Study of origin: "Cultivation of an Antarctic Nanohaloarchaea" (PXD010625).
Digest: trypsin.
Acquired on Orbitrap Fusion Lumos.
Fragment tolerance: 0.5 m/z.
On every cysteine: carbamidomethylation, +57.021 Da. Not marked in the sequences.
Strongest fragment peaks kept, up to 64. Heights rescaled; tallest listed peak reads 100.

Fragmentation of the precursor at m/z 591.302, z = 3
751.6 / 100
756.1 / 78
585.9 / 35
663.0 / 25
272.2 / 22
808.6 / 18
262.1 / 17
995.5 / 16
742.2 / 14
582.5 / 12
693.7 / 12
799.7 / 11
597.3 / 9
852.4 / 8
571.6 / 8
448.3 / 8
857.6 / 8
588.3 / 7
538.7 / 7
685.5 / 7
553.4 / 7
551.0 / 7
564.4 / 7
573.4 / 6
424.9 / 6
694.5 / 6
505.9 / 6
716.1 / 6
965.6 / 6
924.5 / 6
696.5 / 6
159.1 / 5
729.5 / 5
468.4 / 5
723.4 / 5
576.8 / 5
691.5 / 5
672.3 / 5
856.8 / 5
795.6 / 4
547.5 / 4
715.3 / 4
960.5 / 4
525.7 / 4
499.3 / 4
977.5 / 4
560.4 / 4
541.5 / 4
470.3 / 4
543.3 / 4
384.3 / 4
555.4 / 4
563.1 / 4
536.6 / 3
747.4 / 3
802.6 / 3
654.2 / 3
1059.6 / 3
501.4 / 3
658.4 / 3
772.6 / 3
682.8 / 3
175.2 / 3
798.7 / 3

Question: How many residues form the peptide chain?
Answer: 15 residues in total.

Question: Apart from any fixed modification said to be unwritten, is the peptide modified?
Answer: No, there is none to report.

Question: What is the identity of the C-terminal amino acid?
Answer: Residue: arginine (R).

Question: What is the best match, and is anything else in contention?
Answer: {"RIPTEVVEREDGESR": "very strong, 99%"}

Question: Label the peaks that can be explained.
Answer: 175.2: y1 | 262.1: y2 | 424.9: y7^2+ | 448.3: y4 | 468.4: b4 | 538.7: y9^2+ | 563.1: y5 | 588.3: y10^2+ | 597.3: b5 | 663.0: b11^2+ | 691.5: b12^2+ | 696.5: b6 | 751.6: y13^2+ | 756.1: b13^2+ | 795.6: b7 | 799.7: b14^2+ or y14-H2O^2+ | 808.6: y14^2+ | 924.5: b8 | 977.5: y8

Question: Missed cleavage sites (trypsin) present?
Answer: Missed cleavages: 2; C-terminal to R1 and R9.

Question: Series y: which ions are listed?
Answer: y1, y2, y4, y5, y7, y8, y9, y10, y13 and y14.

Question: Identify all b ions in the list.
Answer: b4, b5, b6, b7, b8, b11, b12 and b13.

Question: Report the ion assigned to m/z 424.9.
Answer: mz=424.9; ion=y7^2+; description=the last 7 residues (REDGESR), charge 2+